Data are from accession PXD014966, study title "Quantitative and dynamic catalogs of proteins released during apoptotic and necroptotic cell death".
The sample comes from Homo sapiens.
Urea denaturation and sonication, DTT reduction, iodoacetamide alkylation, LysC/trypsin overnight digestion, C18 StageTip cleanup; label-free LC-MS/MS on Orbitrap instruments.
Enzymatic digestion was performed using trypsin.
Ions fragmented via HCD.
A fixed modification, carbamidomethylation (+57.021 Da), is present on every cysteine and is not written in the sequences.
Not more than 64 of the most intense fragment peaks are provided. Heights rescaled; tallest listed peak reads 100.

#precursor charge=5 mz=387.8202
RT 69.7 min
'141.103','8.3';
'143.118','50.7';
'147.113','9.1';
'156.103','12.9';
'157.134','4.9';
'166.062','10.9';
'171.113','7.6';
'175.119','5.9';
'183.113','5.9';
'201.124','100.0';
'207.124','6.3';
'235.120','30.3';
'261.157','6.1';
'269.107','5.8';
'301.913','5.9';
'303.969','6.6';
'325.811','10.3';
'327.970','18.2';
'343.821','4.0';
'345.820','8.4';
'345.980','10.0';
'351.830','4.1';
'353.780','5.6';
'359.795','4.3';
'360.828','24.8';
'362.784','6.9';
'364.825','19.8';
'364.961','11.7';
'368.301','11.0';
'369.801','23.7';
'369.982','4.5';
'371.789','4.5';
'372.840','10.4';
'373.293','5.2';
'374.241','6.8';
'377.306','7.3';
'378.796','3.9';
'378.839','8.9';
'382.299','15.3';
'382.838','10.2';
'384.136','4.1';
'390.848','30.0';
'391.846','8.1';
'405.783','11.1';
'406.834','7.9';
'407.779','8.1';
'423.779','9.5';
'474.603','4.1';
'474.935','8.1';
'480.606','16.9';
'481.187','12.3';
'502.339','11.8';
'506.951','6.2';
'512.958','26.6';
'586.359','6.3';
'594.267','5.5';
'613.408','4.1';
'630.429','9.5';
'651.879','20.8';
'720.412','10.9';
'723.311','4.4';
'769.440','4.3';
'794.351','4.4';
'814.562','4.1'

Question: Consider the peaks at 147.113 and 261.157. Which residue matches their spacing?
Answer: A difference of 114.044 is observed; it matches asparagine (N), residue mass 114.043.

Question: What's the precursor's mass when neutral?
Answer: Computed: 1934.065 Da. Method: (m/z − 1.00728) × 5.

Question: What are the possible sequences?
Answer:
- AVDIPHMDIEALKKLNK, high, 99%

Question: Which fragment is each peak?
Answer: [(143.12, "a2"), (147.11, "y1"), (171.11, "b2"), (261.16, "y2"), (374.24, "y3"), (384.14, "int(HMD)"), (407.78, "y7^2"), (480.61, "y12^3"), (481.19, "int(PHMD)"), (502.34, "y4"), (512.96, "y13^3"), (586.36, "y10^2"), (613.41, "y5-NH3"), (630.43, "y5"), (651.88, "y11^2"), (720.41, "y12^2"), (723.31, "int(PHMDIE)"), (814.56, "y7")]